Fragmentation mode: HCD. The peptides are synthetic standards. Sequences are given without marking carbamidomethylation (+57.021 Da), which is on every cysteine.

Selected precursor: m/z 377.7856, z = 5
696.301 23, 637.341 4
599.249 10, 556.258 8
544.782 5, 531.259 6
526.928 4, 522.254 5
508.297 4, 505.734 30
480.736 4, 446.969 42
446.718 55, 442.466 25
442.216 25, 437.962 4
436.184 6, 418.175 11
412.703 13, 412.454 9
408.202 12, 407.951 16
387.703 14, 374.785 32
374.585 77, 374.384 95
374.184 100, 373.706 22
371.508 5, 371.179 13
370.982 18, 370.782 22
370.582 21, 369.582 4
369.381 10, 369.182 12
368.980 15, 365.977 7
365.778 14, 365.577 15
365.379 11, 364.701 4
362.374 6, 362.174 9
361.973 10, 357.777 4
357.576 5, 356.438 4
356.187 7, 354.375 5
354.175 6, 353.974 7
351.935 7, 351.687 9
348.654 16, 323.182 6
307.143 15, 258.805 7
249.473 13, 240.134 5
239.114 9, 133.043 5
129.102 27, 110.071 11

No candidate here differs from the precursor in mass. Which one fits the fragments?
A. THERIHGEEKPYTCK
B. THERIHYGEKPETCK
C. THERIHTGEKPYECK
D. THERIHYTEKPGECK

Candidate C. Counting the matched b and y ions gives 9 for A, 8 for B, 14 for C and 9 for D.

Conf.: 0.99
Fragment assignments: 110.071 H immonium | 129.102 y1-H2O | 133.043 C(cam) immonium | 239.114 b2 | 258.805 b6+++ | 307.143 y2 | 348.654 y5++ | 357.576 y14^5 | 357.777 y14^5 13C | 374.184 precursor-H2O^5 | 374.384 precursor-NH3^5 | 374.585 precursor-NH3^5 13C | 374.785 precursor-NH3^5 13C2 | 387.703 b6++ | 412.703 y6++ | 418.175 y3-H2O | 436.184 y3 | 505.734 y8++ | 508.297 internal-RIHT | 522.254 b9-H2O++ | 526.928 b13+++ | 531.259 b9++ | 556.258 y9++ | 599.249 y4 | 637.341 b5 | 696.301 y5